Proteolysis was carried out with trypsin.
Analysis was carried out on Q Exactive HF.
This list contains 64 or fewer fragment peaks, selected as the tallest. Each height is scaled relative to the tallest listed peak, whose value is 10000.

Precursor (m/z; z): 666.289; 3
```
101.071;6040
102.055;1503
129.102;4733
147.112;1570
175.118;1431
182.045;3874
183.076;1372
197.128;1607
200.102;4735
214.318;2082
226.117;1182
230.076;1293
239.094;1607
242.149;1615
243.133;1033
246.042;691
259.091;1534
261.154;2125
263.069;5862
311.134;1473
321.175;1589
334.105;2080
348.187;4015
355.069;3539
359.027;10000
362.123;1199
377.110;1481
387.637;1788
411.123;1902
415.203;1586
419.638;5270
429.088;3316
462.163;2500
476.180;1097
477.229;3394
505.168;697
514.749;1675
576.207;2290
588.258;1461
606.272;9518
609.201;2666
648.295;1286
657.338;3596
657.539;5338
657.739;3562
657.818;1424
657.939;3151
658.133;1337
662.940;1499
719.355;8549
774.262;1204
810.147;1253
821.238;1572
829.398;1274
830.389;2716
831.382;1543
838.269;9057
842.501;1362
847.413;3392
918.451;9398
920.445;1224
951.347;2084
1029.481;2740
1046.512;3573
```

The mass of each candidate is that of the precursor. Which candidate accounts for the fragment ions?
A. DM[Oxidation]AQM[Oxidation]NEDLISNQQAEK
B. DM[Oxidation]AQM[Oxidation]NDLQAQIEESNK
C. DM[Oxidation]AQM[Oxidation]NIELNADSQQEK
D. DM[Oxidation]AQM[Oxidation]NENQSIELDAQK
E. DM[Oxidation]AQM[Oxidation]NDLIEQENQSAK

B, that is, DM[Oxidation]AQM[Oxidation]NDLQAQIEESNK. Counting the matched b and y ions gives 5 for A, 15 for B, 5 for C, 5 for D and 8 for E.

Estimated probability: 99%
Fragment ions: 101.07 is immonium Q, 102.06 is immonium E, 129.10 is y1-H2O, 147.11 is y1, 200.10 is int(AQ), 230.08 is int(ND), 242.15 is int(LQ), 243.13 is int(IE), 259.09 is int(EE), 261.15 is y2, 263.07 is b2, 334.11 is b3, 348.19 is y3, 377.11 is int(M[Oxidation]ND), 415.20 is y7-H2O++, 462.16 is b4, 477.23 is y4, 505.17 is int(QM[Oxidation]ND), 514.75 is y9-H2O++, 588.26 is y5-H2O, 606.27 is y5, 609.20 is b5, 719.36 is y6, 821.24 is b7-NH3, 829.40 is y7-H2O, 830.39 is y7-NH3, 838.27 is b7, 847.41 is y7, 918.45 is y8, 951.35 is b8, 1029.48 is y9-NH3, 1046.51 is y9